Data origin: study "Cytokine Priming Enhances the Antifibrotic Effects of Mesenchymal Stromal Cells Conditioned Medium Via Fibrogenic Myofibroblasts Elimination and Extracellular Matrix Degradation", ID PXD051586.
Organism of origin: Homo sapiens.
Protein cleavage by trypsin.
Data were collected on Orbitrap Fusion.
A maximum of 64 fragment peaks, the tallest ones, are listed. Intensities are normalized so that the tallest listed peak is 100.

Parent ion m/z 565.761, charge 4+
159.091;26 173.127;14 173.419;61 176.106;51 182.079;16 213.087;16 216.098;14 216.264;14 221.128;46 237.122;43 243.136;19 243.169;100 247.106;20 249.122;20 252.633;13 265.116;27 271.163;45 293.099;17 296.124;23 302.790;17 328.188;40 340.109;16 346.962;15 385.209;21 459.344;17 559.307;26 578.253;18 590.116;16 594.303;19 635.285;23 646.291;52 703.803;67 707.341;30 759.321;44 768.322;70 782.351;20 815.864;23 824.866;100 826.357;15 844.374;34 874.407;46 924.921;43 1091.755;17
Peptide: FTYTVLEDGC(cm)TKHTGEWSK
How sure: 0.90
Protein: Collagen alpha-1(III) chain (COL3A1, P02461) | Location: 1408-1426 | Taxon: Homo sapiens
Interpreted peaks: 159.091 (W immonium), 221.128 (a2), 237.122 (int(TY-CO)), 243.136 (int(LE)), 247.106 (int(TY-H2O)), 249.122 (b2), 265.116 (int(TY)), 594.303 (b5-H2O), 646.291 (y11 2+), 703.803 (y12 2+), 707.341 (y6), 759.321 (y13-H2O 2+), 768.322 (y13 2+), 815.864 (y14-H2O 2+), 824.866 (y14 2+), 874.407 (y15 2+), 924.921 (y16 2+)